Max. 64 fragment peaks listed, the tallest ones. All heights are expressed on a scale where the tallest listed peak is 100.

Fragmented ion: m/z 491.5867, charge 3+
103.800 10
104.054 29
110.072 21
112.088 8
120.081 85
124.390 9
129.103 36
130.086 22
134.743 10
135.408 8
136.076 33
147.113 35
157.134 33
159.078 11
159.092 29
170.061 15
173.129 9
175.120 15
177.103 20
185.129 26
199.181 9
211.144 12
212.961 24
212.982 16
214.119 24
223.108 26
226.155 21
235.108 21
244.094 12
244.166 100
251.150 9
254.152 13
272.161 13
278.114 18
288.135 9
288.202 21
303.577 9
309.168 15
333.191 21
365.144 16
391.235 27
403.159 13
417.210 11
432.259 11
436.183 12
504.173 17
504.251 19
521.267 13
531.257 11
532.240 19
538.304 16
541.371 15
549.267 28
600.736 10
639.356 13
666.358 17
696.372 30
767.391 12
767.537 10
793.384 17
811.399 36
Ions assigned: 120.08 = F immonium, 129.10 = y1-H2O, 130.09 = y1-NH3, 136.08 = Y immonium, 147.11 = y1, 157.13 = a2, 159.08 = internal AS, 185.13 = b2, 226.16 = y2-H2O, 244.17 = y2, 254.15 = b3-H2O, 272.16 = b3, 278.11 = internal YN, 365.14 = internal SYN, 391.24 = y3, 417.21 = b4-H2O, 436.18 = internal ASYN, 531.26 = b5-H2O, 532.24 = b5-NH3, 538.30 = y4, 549.27 = b5, 639.36 = y5, 696.37 = y6, 793.38 = y7-H2O, 811.40 = y7
Call: IASYNIDGTFFPK, probability 99%
Modified residues: none | Formula: C70H101N15O20 | Precursor mass error: +2.4 ppm | Intensity explained: 56% | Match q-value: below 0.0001 | Taxon: Bos taurus | Order not fixed by the main ion series: I1-A2, Y4-N5

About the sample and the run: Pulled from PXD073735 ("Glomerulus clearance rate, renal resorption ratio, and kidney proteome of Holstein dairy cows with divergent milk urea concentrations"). Sample source (organism): Bos taurus. Sample details: strain: German Holstein; material: kidney cortex and medulla; medium: total mixed ration, 15% crude protein. The enzyme used for digestion was trypsin. Data were collected on Q Exactive HF.